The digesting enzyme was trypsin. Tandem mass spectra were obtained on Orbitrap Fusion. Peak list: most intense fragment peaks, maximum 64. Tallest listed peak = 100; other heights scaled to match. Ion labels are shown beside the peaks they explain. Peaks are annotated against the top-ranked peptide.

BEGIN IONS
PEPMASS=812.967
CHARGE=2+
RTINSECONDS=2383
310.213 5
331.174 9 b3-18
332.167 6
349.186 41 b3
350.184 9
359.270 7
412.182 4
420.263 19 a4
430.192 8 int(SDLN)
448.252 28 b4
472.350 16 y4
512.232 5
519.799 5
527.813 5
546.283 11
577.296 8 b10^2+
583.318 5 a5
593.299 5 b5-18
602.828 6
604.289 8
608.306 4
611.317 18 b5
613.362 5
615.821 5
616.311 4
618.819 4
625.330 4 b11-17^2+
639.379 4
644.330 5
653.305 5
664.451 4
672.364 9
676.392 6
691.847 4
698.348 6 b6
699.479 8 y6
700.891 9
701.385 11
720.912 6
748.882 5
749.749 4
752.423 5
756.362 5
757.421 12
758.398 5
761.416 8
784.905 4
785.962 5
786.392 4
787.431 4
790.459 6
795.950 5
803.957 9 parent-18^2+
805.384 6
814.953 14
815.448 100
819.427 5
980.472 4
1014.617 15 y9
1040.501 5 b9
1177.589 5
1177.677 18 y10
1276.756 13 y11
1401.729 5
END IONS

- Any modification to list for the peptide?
  No.

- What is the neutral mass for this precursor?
  The expression (m/z − 1.00728) × 2 evaluates to 1623.919 Da.

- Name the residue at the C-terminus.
  K, that is, lysine.

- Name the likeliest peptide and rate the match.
    GKYVYSDLNLLLVK	0.99